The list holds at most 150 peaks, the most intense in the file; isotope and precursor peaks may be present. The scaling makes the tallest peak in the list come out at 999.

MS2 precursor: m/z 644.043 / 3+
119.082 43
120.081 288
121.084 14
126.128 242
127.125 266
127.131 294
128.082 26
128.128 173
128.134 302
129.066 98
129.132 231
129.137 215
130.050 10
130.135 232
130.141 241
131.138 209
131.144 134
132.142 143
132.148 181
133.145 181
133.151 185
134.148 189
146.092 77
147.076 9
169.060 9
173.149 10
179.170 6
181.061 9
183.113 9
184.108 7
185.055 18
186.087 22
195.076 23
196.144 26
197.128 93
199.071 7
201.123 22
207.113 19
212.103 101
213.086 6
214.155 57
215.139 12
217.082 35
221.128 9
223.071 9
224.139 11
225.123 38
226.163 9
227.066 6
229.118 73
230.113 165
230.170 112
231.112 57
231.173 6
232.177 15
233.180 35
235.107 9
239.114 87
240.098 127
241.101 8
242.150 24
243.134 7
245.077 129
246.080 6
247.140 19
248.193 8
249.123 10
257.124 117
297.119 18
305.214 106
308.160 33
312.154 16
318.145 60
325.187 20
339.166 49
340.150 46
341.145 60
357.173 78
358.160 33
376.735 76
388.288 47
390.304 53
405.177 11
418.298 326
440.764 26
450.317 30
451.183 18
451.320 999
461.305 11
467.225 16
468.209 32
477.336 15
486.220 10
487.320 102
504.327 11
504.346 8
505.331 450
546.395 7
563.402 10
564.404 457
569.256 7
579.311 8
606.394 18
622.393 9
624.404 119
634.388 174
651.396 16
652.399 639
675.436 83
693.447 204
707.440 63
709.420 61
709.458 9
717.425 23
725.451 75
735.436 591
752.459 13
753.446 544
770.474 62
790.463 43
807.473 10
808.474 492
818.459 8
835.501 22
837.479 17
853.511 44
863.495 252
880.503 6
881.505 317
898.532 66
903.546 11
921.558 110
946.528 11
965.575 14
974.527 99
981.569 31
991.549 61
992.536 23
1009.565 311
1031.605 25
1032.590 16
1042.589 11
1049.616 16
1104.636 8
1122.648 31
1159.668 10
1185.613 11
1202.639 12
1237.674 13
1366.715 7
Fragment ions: 120.081 imm. F, 121.084 imm. F 13C, 126.128 reporter ion, 127.125 reporter ion, 127.131 reporter ion, 128.128 reporter ion, 128.134 reporter ion, 129.132 reporter ion, 129.137 reporter ion, 130.135 reporter ion, 130.141 reporter ion, 131.138 reporter ion, 131.144 reporter ion, 132.142 reporter ion, 132.148 reporter ion, 133.145 reporter ion, 133.151 reporter ion, 134.148 reporter ion, 201.123 int. ID-CO, 207.113 int. SF-CO, 212.103 int. TQ-H2O, 214.155 int. QI-CO, 215.139 int. EL-CO, 217.082 int. DE-CO, 221.128 int. FT-CO, 225.123 int. EL-H2O, 226.163 y1++, 227.066 int. DE-H2O, 229.118 int. ID, 230.113 int. TQ, 231.112 int. FT-H2O, 235.107 int. SF, 242.150 int. QI, 243.134 int. EL, 245.077 int. DE, 246.080 int. DE 13C, 249.123 int. FT, 257.124 int. QQ, 305.214 whole tag, 340.150 int. IDE-H2O, 358.160 int. IDE, 390.304 a1, 418.298 b1, 451.320 y1, 477.336 a2, 486.220 int. QIDE, 487.320 b2-H2O, 505.331 b2, 546.395 y2-H2O, 564.404 y2, 624.404 a3, 634.388 b3-H2O, 652.399 b3, 675.436 y3-H2O, 693.447 y3, 725.451 a4, 735.436 b4-H2O, 753.446 b4, 790.463 y4-H2O, 808.474 y4, 853.511 a5, 863.495 b5-H2O, 881.505 b5, 903.546 y5-H2O, 921.558 y5, 981.569 a6, 991.549 b6-H2O, 992.536 b6-NH3, 1009.565 b6, 1031.605 y6-H2O, 1032.590 y6-NH3, 1049.616 y6, 1104.636 b7-H2O, 1122.648 b7, 1159.668 y7-H2O, 1237.674 b8, 1366.715 b9
Ranked matches:
  (+304.21)-LSFTQQIDELK(+304.21) (very high)
Modified residues: a TMTpro tag on the N-terminus and a TMTpro tag on K11 | Molecular formula: C75[13C]14H146N16[15N]4O26 | Calculated mass: 1929.1068 Da | Intensity explained: 84% | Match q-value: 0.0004 | Protein: Myosin heavy chain, cardiac muscle isoform isoform X3 (LOC103050634, A0A9F2QWV4) | Organism: Python bivittatus | Precursor neutral mass: 1929.107 Da | Order not shown by the fragments: none

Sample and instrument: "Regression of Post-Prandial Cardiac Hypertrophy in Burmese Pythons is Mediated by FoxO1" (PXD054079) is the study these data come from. Organism(s): Python bivittatus. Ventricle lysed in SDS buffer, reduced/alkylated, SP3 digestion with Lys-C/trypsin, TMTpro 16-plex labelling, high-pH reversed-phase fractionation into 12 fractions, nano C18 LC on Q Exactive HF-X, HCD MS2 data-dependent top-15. The sample: material: heart ventricle tissue; mixed: pooled feeding timepoints (TMT multiplex). Digestion: trypsin. Data acquired on Q Exactive HF-X. The peak lists were processed by MaxQuant, which moves fragments of known charge to their 1+ m/z.